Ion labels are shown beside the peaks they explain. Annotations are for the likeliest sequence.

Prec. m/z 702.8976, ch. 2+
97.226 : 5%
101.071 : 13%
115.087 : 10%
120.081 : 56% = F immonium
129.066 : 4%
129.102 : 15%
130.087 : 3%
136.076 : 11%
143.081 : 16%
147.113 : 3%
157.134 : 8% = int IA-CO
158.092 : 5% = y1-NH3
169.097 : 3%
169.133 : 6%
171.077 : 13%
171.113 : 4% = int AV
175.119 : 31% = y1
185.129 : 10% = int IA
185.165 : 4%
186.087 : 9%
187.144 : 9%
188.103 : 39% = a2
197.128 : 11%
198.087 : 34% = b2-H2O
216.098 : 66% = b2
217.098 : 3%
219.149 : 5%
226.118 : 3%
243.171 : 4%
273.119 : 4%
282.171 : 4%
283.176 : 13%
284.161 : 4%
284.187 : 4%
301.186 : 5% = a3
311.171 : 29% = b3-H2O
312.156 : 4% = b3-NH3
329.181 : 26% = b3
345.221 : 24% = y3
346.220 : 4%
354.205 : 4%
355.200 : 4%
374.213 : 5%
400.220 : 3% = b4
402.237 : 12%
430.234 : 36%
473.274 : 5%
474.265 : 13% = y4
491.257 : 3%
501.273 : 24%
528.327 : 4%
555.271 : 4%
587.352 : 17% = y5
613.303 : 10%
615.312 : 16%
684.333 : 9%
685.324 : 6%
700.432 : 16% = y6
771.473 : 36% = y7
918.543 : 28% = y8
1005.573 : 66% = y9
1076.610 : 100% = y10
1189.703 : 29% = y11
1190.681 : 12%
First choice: NTIASFALIEAVR 0.99
Elemental formula: C63H105N17O19; Monoisotopic mass: 1403.7773 Da; Error: +2.4 ppm; Intensity explained: 66%; Bond coverage: 10 of 12; Protein match: Protein HflC (hflC, Q1D7J8); Order not fixed by the main ion series: N1-T2, A11-V12

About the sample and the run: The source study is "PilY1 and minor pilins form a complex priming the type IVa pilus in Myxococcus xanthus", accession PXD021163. The sample is from Myxococcus xanthus DK 1622. Experimental condition: strain: DK1622 derivative. Cleavage enzyme: trypsin. Data acquired on Q Exactive.